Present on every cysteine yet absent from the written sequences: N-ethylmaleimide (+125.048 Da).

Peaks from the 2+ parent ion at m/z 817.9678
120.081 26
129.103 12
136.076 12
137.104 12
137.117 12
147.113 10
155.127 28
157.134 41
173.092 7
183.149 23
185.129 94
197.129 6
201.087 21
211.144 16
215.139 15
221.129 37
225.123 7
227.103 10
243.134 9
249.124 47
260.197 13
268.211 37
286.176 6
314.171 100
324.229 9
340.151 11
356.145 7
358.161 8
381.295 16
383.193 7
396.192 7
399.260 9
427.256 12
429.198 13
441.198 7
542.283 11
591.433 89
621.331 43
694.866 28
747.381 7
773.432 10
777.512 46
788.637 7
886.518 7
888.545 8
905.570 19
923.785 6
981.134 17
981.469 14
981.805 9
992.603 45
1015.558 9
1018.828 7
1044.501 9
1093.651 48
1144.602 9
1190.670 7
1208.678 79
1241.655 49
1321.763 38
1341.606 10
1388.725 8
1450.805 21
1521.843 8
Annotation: 155.13 -> y1 | 268.21 -> y2 | 381.30 -> y3 | 591.43 -> y5 | 777.51 -> y6 | 905.57 -> y7 | 992.60 -> y8 | 1093.65 -> y9 | 1208.68 -> y10 | 1321.76 -> y11 | 1450.81 -> y12 | 1521.84 -> y13 | 185.13 -> b2 | 314.17 -> b3 | 427.26 -> b4 | 542.28 -> b5 | 1044.50 -> b9 | 137.12 -> y1-H2O | 888.55 -> y7-NH3 | 1190.67 -> y10-H2O | 157.13 -> a2 | 286.18 -> a3 | 399.26 -> a4 | 173.09 -> int(AE-CO) | 183.15 -> int(PL-CO) | 201.09 -> int(AE) | 211.14 -> int(PL) | 215.14 -> int(EL-CO) | 225.12 -> int(EL-H2O) | 243.13 -> int(EL) | 324.23 -> int(PLL) | 340.15 -> int(ELD-H2O) | 358.16 -> int(ELD) | 429.20 -> int(AELD)
Candidate: IAELDTSQWPLLLK(+8)
Estimated probability: 99%
Alternatives: -
Error: +2.4 ppm | Matched intensity: 67% | Neutral mass: 1633.921 Da | Residues whose order the peaks leave open: P10-L11

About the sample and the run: In terms of species, the sample is from Drosophila melanogaster. Recorded for this sample: strain: S2R+; material: cells; silac mix: Hakai knockdown (heavy) vs lacZ control knockdown (light), forward. Digestion enzyme: trypsin. The mass spectrometer used was Q Exactive Plus, with HCD as the fragmentation method.